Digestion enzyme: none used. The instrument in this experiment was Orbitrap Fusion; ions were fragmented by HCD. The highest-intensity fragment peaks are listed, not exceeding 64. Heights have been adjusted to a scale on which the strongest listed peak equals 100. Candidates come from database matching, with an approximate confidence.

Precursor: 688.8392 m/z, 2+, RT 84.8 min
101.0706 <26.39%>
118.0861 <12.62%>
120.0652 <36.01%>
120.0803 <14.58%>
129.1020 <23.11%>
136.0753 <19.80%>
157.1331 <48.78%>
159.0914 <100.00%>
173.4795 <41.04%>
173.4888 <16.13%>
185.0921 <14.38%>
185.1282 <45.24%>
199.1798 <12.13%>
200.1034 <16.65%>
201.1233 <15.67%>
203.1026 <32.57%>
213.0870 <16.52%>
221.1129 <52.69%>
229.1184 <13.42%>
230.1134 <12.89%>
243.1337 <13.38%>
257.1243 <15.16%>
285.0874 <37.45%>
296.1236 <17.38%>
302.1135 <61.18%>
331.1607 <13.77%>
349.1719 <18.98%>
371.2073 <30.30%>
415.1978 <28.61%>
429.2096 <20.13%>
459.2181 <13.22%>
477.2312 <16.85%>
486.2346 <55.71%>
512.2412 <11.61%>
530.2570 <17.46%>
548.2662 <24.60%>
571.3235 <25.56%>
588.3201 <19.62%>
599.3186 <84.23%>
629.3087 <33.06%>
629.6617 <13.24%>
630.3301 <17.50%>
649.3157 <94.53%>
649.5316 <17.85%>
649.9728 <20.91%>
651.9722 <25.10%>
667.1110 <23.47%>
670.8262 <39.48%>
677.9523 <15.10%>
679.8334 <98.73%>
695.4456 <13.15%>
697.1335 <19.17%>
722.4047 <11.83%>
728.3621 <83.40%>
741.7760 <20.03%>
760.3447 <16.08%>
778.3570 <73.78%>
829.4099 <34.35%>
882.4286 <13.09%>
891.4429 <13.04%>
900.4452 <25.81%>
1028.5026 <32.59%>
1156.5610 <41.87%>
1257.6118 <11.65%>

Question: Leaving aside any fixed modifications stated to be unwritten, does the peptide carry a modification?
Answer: Negative.

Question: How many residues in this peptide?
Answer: 12 amino acid residues.

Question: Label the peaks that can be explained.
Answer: y1 (120.0652); y2 (221.1129); y3 (349.1719); y4 (477.2312); y5 (548.2662); y6 (649.3157); y7 (778.3570); y8 (891.4429); b2 (185.1282); b3 (371.2073); b4 (486.2346); b5 (599.3186); b6 (728.3621); b7 (829.4099); b8 (900.4452); b9 (1028.5026); b10 (1156.5610); b11 (1257.6118); y2-H2O (203.1026); y3-H2O (331.1607); y4-H2O (459.2181); y5-H2O (530.2570); y7-H2O (760.3447); b8-H2O (882.4286); a2 (157.1331); a5 (571.3235); precursor-H2O++ (679.8334); AQ internal (200.1034); DI-CO internal (201.1233); DI internal (229.1184); QT internal (230.1134); IE internal (243.1337); QQ internal (257.1243); WD internal (302.1135); LWD internal (415.1978); TAQQ internal (429.2096); Q immonium (101.0706); W immonium (159.0914)

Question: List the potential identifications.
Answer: ALWDIETAQQTT
Reliability: 0.99

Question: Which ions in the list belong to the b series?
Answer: b2, b3, b4, b5, b6, b7, b8, b9, b10 and b11.

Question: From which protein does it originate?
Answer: Guanine nucleotide-binding protein subunit beta-4 (GNB4, Q9HAV0), residues 167 to 178.

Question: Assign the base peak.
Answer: Peak at m/z 159.0914, assigned W immonium: the immonium ion of tryptophan.